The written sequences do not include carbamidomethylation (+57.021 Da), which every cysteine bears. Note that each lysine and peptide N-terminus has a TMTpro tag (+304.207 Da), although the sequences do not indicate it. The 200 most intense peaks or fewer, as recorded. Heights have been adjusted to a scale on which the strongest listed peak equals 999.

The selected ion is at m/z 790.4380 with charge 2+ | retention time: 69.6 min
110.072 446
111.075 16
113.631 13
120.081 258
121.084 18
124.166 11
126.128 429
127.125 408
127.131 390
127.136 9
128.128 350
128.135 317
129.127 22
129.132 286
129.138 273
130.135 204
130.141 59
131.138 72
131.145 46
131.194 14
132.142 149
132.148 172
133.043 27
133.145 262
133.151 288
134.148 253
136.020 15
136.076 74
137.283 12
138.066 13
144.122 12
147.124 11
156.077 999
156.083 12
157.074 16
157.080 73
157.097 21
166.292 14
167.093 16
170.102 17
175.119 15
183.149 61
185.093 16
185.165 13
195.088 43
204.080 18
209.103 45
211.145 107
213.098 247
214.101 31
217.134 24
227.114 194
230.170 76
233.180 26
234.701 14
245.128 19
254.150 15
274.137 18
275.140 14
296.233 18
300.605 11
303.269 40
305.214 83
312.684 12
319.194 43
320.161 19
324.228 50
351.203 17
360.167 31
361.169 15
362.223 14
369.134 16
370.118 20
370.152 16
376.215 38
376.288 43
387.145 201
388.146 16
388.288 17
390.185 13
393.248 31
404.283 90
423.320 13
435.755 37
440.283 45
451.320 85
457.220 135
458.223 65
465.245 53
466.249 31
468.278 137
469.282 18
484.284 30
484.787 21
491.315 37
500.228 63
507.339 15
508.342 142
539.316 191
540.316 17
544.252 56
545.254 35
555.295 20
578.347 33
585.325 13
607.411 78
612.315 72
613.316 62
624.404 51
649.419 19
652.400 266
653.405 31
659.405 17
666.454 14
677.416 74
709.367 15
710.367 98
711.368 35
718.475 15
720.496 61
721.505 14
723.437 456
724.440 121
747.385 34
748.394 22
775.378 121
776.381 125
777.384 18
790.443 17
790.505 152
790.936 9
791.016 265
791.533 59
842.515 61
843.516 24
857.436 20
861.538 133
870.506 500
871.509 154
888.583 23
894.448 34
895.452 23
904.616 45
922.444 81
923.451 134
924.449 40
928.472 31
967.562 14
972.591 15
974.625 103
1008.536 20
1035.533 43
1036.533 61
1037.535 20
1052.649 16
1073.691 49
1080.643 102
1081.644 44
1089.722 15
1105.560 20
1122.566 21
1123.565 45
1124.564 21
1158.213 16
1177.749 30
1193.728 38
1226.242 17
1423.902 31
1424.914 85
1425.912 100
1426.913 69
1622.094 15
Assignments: 156.077 -> y1 +H, 227.114 -> y2 +A, 387.145 -> y3 +C, 500.228 -> y4 +I, 710.367 -> y6 +PL, 857.436 -> y7 +F, 928.472 -> y8 +A, 468.278 -> b1 +Y, 539.316 -> b2 +A, 652.400 -> b3 +I, 723.437 -> b4 +A, 870.506 -> b5 +F, 967.562 -> b6 +P, 1080.643 -> b7 +L, 1193.728 -> b8 +I, 138.066 -> y1-H2O, 209.103 -> y2-H2O, 369.134 -> y3-H2O, 440.283 -> a1, 624.404 -> a3, 842.515 -> a5, 1052.649 -> a7, 183.149 -> internal PL-CO, 211.145 -> internal PL, 217.134 -> internal FP-CO, 245.128 -> internal FP, 324.228 -> internal PLI, 555.295 -> internal PLICA, 110.072 -> imm. H, 120.081 -> imm. F, 133.043 -> imm. C(cam), 136.076 -> imm. Y, 305.214 -> whole tag, 126.128 -> reporter ion, 127.125 -> reporter ion, 127.131 -> reporter ion, 127.136 -> reporter ion, 128.128 -> reporter ion, 128.135 -> reporter ion, 129.127 -> reporter ion, 129.132 -> reporter ion, 129.138 -> reporter ion, 130.135 -> reporter ion, 130.141 -> reporter ion, 131.138 -> reporter ion, 131.145 -> reporter ion, 132.142 -> reporter ion, 132.148 -> reporter ion, 133.145 -> reporter ion, 133.151 -> reporter ion, 134.148 -> reporter ion, 111.075 -> imm. H 13C, 121.084 -> imm. F 13C, 157.080 -> y1 13C, 388.146 -> y3 13C, 469.282 -> b1 13C, 540.316 -> b2 13C, 653.405 -> b3 13C, 711.368 -> y6 13C, 724.440 -> b4 13C, 843.516 -> a5 13C, 871.509 -> b5 13C, 1081.644 -> b7 13C
Best candidate: YAIAFPLICAH (99%)
Theoretical neutral mass: 1578.8553 Da | Explained intensity: 67% | Protein's organism: Homo sapiens | Neutral mass: 1578.861 Da | Specificity: one end was not made by the enzyme

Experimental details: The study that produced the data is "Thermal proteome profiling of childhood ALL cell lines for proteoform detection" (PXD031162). Sample from Homo sapiens. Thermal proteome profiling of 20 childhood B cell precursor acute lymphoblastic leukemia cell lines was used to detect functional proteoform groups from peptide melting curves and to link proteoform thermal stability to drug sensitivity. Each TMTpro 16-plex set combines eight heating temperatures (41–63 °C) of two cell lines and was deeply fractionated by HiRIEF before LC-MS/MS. Sample conditions: material: cells; health: childhood B cell precursor acute lymphoblastic leukemia; extract: soluble protein after heat treatment; fraction: 55. Proteolytic enzyme: trypsin. Instrument: Q Exactive HF, HCD.